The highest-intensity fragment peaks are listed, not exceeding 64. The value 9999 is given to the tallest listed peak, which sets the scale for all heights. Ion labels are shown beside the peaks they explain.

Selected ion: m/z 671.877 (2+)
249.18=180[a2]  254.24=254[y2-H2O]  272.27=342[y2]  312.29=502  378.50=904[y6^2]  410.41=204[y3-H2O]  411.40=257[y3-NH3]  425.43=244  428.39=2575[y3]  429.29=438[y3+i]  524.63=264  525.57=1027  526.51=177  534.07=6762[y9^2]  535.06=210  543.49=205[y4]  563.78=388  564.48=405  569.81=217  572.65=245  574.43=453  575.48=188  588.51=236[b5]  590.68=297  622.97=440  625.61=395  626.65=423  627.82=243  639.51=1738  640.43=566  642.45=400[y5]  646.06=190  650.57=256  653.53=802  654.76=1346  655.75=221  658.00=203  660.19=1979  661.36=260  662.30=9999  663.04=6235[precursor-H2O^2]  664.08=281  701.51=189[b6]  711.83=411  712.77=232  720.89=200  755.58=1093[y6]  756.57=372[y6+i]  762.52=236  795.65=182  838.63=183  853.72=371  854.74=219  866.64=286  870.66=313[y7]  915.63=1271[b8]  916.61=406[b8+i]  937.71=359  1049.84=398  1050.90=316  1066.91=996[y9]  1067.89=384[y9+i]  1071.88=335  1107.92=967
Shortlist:
  YIPVDIVDRPR | 99%
Mods: none; Calculated mass: 1341.7405 Da; Matched intensity: 46%; Backbone bonds with an ion: 7 of 10

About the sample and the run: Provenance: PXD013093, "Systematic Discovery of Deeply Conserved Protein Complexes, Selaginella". The biological source of the sample is Selaginella moellendorffii. Experimental condition: run type: fraction series; material: green tissue; extract: native protein extract, size exclusion chromatography; fraction: SEC fraction 23. The digesting enzyme was trypsin. Recorded on Orbitrap Fusion Lumos. Fragments were measured at unit resolution, so match them within 0.5 m/z.